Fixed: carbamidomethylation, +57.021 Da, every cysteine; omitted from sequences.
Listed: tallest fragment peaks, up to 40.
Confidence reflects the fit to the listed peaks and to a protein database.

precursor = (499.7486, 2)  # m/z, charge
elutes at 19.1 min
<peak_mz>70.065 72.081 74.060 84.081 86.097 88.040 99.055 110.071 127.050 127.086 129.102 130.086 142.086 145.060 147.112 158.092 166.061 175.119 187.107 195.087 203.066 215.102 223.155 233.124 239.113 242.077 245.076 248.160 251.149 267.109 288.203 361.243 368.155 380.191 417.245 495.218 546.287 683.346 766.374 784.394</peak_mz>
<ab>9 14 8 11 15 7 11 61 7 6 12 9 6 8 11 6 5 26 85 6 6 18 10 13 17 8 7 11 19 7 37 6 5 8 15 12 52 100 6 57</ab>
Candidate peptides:
1. DVTHEELR (near certain)
Mods: none
Chemical formula: C41H67N13O16
Error: -0.2 ppm
Cleavages seen: 6 of 7
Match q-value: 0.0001
Organism: Schistosoma mansoni
Annotation: 175.119 y1; 288.203 y2; 417.245 y3; 546.287 y4; 683.346 y5; 784.394 y6; 215.102 b2; 158.092 y1-NH3; 88.040 a1; 187.107 a2; 239.113 internal TH; 267.109 internal HE; 368.155 internal THE; 72.081 immonium V; 74.060 immonium T; 86.097 immonium L/I; 110.071 immonium H

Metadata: The biological material was derived from Schistosoma mansoni. Sample conditions: material: male head; time: adult, 45 days after mouse infection; sex: male. Proteins were subjected to digestion with trypsin.